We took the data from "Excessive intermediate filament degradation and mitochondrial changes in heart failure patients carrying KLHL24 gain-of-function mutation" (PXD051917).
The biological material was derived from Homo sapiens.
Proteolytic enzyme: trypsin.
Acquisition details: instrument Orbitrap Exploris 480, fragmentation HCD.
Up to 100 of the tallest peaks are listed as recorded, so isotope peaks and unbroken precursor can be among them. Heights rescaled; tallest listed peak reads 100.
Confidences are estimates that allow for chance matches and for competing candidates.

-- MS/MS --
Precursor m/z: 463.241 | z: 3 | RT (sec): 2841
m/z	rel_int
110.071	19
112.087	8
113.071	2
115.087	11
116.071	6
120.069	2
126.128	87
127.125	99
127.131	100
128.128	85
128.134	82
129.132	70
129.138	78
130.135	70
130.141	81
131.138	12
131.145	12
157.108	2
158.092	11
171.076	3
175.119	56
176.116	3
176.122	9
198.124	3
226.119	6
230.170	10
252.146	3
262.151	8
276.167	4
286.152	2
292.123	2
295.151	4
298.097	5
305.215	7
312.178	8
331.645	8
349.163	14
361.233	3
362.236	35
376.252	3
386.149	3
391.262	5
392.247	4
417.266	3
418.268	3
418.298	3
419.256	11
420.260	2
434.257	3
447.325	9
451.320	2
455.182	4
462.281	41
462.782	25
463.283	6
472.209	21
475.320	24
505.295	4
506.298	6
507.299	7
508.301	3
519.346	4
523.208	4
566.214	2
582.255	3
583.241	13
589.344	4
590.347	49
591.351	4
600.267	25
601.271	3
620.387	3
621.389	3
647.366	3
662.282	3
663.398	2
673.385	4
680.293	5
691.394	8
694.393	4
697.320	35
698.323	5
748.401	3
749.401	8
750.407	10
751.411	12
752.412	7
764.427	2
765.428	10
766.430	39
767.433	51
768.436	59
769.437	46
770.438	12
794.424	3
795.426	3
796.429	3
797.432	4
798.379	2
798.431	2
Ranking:
1. [TMTpro]-GIDTPQC[Carbamidomethyl]HR	99%
Modified residues: a TMTpro tag on the N-terminus and carbamidomethylation on C7
Elemental formula: C51[13C]7H95N17[15N]2O18S
Monoisotopic mass: 1386.6999 Da
Source protein: Laminin subunit beta-2 (LAMB2, P55268)
Species: Homo sapiens
Precursor neutral mass: 1386.701 Da
Fragment annotation:
ion	m/z
imm H	110.07
imm R-NH3	112.09
reporter ion	126.13
reporter ion	127.13
reporter ion	127.13
reporter ion	128.13
reporter ion	128.13
reporter ion	129.13
reporter ion	129.14
reporter ion	130.14
reporter ion	130.14
reporter ion	131.14
reporter ion	131.15
y1-H2O	157.11
y1-NH3	158.09
y1	175.12
y1 M+1	176.12
PQ-CO internal	198.12
PQ internal	226.12
y4-NH3^2	292.12
y2-NH3	295.15
C[Carbamidomethyl]H internal	298.10
tag ion	305.22
y2	312.18
y5^2	349.16
b1	362.24
PQC[Carbamidomethyl] internal	386.15
a2	447.33
y3-NH3	455.18
y3	472.21
b2	475.32
PQC[Carbamidomethyl]H internal	523.21
y4-H2O	582.26
y4-NH3	583.24
b3	590.35
b3 M+1	591.35
y4	600.27
y4 M+1	601.27
a4	663.40
b4-H2O	673.39
y5-NH3	680.29
b4	691.39
y5	697.32
y5 M+1	698.32